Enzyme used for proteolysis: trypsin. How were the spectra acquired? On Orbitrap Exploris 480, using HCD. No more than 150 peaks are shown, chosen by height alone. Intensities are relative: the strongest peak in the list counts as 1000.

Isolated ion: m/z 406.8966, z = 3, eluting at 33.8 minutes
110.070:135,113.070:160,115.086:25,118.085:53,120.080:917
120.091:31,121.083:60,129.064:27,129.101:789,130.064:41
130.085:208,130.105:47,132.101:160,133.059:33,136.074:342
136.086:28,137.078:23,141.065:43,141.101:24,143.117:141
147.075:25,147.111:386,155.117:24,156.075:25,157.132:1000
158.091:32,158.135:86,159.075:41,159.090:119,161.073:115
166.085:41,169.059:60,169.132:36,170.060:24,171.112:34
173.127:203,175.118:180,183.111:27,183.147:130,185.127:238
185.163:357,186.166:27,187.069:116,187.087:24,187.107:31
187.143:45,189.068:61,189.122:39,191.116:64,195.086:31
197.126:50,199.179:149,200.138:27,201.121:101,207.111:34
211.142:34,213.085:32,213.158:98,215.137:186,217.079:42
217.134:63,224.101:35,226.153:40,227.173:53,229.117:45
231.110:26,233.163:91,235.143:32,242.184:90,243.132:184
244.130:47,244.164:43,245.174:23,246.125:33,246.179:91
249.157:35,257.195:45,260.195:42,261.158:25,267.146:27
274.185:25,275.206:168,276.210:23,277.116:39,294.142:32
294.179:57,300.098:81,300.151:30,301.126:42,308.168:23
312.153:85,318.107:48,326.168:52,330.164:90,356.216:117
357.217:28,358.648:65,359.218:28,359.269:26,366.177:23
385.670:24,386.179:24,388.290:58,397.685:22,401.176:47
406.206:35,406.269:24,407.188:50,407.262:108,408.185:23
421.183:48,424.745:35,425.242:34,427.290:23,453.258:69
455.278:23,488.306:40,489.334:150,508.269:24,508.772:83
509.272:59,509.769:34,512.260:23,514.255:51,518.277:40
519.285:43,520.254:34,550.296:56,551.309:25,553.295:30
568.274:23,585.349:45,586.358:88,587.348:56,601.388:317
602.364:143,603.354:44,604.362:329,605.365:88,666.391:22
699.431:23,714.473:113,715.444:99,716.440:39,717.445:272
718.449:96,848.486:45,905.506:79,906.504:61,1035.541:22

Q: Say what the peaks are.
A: y1 = 147.111, y2 = 275.206, y3 = 388.290, y4 = 489.334, y4^2 = 245.174, y5 = 604.362, y6 = 717.445, y7 = 848.486, y7^2 = 424.745, y8 = 905.506, y8^2 = 453.258, b2 = 185.127, y1-H2O = 129.101, y1-NH3 = 130.085, y2-H2O = 257.195, y5-H2O = 586.358, y6-H2O = 699.431, y9-H2O^2 = 508.772, a2 = 157.132, int(EGM-H2O) = 300.098, int(LEG) = 300.151, int(LDT-H2O) = 312.153, int(EGM) = 318.107, int(LDT) = 330.164, y1-H2O 13C = 130.105, a2 13C = 158.135, y2 13C = 276.210, y7^2 13C = 425.242, y9-H2O^2 13C = 509.272, y5 13C = 605.365, y6 13C = 718.449, y8 13C = 906.504

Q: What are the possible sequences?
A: ALEGMLDTLKK
Posterior probability: 0.99

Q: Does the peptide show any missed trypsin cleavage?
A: The sequence shows 1: after K10.